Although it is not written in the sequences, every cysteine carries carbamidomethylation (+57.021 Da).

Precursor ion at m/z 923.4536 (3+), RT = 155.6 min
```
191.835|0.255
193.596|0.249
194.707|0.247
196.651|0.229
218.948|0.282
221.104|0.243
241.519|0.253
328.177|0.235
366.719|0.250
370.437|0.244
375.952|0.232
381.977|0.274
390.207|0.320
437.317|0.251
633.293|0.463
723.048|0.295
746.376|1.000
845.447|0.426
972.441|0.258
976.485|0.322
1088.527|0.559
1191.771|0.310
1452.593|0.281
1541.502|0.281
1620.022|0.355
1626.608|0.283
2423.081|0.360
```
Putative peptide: DAPITYEALMGLEYLDQVLNESQR, possible
Neutral mass: 2767.339 Da
Interpreted peaks:
390.207 → y3
633.293 → y5
746.376 → y6
845.447 → y7
1088.527 → y9

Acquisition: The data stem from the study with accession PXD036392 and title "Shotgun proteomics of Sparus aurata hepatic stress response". Organism(s): Sparus aurata. Recorded for this sample: material: liver; trial: net handling; time: 45 days. The peptides result from digestion with trypsin. For these measurements the instrument was Q Exactive.